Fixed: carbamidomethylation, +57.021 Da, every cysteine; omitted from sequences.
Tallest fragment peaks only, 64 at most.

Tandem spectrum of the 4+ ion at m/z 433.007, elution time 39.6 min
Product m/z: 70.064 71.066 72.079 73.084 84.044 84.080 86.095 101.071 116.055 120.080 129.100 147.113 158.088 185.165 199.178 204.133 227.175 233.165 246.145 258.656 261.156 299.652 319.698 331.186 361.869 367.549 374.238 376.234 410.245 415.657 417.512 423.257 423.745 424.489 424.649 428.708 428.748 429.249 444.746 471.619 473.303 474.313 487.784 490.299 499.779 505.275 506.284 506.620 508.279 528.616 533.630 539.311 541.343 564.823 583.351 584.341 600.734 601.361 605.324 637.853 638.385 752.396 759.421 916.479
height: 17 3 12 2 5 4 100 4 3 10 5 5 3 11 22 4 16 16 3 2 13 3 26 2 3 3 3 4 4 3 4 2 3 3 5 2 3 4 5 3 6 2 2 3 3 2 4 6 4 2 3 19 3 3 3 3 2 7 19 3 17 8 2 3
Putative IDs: {"IVNKDGKPYIQVNIK": "confident"}
Modifications: none; Molecular formula: C79H133N21O22; Share of listed intensity explained: 48%; Backbone bonds with an ion: 9 of 14; Protein: Luminal-binding protein 5 (L484_007819, W9RWI9); Location: 126-140; Order not fixed by the main ion series: N3-K4, D5-K7, P8-Y9, N13-I14
Identified fragments:
mz,ion
70.06,immonium P
71.07,immonium P iso1
72.08,immonium V
84.04,immonium Q-NH3
84.08,immonium K-NH3
86.10,immonium L/I
101.07,immonium Q
129.10,y1-H2O
147.11,y1
185.17,a2
374.24,y3
428.75,p-NH3++++
473.30,y4
487.78,y8++
506.28,y13+++
506.62,y13+++ iso1
508.28,b9++
539.31,y14+++
564.82,b10++
584.34,y5-NH3
601.36,y5
637.85,y11++

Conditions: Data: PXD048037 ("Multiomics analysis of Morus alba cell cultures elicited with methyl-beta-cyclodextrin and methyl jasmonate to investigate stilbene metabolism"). Species of origin: Morus alba. Lyophilized cells washed, phenol protein extraction, methanol/ammonium acetate precipitation, trypsin digestion, C18 cleanup; Agilent 1290 UHPLC with AdvanceBio Peptide mapping column, 3-40% ACN gradient, 6550 iFunnel Q-TOF, Auto MS/MS top 20, label-free. Experimental condition: material: suspension culture cells; extract: total protein, phenol extraction, tryptic digest. The proteins underwent trypsin digestion. Data were collected with CID fragmentation on 6550 iFunnel Q-TOF LC/MS.